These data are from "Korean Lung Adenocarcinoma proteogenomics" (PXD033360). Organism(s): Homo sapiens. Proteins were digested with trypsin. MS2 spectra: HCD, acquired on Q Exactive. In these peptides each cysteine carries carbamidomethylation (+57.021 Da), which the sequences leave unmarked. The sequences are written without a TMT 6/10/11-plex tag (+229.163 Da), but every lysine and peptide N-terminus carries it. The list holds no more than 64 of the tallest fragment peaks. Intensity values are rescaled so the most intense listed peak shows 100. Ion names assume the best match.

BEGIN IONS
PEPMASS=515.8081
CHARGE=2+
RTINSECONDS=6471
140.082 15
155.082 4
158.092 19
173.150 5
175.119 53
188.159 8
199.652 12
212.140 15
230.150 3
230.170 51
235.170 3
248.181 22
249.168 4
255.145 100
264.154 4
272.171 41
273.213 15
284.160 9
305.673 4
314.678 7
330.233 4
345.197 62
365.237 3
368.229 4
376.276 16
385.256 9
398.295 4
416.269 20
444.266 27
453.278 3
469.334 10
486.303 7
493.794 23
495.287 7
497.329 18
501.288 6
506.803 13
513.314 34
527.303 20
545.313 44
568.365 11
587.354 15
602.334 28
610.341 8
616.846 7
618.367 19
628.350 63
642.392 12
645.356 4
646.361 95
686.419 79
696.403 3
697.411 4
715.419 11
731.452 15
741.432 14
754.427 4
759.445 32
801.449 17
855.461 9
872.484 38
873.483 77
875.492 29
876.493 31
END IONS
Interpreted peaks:
- y1, 175.12
- y2, 272.17
- y3, 385.26
- y4, 486.30
- y5, 587.35
- y6, 686.42
- b1, 345.20
- b2, 444.27
- b3, 545.31
- b4, 646.36
- b5, 759.45
- y1-NH3, 158.09
- y2-NH3, 255.15
- y3-NH3, 368.23
- b3-H2O, 527.30
- b4-H2O, 628.35
- b5-H2O, 741.43
- a2, 416.27
- a4, 618.37
- a5, 731.45
- precursor-H2O++, 506.80
- intact tag, 230.17
Candidates:
#1 DVTTLPR (almost certain, 99%)
Modifications: only the fixed ones
Molecular formula: C42[13C]4H80N11[15N]O14
Explained intensity: 59%
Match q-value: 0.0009
From protein: Nicastrin (NCSTN, Q92542)
Location: 317-323
Organism: Homo sapiens
Precursor neutral mass: 1029.602 Da
Peptide ends: one end was not made by the enzyme
Order not shown by the fragments: none